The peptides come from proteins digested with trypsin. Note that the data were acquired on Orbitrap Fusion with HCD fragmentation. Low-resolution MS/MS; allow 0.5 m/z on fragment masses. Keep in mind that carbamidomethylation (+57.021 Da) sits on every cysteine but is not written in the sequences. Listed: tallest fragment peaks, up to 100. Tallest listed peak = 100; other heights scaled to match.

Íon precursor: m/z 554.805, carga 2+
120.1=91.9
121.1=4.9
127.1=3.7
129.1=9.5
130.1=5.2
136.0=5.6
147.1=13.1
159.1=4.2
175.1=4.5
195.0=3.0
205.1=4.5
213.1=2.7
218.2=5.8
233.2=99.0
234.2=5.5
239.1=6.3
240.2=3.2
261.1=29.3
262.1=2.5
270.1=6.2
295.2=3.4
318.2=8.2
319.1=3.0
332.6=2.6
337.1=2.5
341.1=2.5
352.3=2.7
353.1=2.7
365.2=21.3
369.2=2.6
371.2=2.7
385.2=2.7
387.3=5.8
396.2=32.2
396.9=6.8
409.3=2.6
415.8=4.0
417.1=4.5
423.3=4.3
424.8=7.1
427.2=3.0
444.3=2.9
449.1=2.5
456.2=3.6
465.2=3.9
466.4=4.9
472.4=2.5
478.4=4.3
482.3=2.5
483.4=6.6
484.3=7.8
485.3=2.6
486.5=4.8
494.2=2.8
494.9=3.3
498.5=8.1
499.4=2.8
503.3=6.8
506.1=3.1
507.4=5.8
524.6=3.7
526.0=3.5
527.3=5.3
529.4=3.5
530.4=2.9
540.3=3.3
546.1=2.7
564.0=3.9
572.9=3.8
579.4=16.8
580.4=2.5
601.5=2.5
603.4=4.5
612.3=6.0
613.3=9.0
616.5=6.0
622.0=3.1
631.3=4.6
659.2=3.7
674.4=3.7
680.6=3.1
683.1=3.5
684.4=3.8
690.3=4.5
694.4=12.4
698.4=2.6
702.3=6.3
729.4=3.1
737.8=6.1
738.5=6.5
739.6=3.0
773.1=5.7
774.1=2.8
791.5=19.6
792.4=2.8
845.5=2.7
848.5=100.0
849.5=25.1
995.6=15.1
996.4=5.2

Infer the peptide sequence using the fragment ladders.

Neutral precursor mass: 1107.595 Da, from m/z 554.805 at charge 2+.

In the y series, reading runs from the C-terminus and begins at water plus a proton (19.018):
y1 147.1: +128.1 = K/Q
y2 218.2: +71.1 = A
y3 365.2: +147.0 = F
y4 478.4: +113.2 = L/I
y5 579.4: +101.0 = T
y6 694.4: +115.0 = D
y7 791.5: +97.1 = P
y8 848.5: +57.0 = G
y9 995.6: +147.1 = F
Subtracting the last y ion from MH+: 113.0 = L/I

Stepping through the b ions from the N-terminus, beginning from a proton (1.007):
b2 261.1: +260.1 = tentatively E + M, or F + L/I, or L/I + M(+15.99), or P + Y, order unknown
b3 318.2: +57.1 = G
b? 631.3: +313.1 = a stretch that the mass alone does not identify

With a calculated mass of 1107.596 Da, IFGPDTLFAK is the matched peptide. Caveat: nothing in these steps tells L from I or K from Q.

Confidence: 99%
Peaks accounted for:
120.1	imm(F)
129.1	y1-H2O
147.1	y1
218.2	y2
233.2	a2
261.1	b2
318.2	b3
365.2	y3
396.2	y7 2+
478.4	y4
498.5	y9 2+
579.4	y5
580.4	y5 M+1
613.3	b6-H2O
631.3	b6
694.4	y6
791.5	y7
792.4	y7 M+1
848.5	y8
849.5	y8 M+1
995.6	y9
996.4	y9 M+1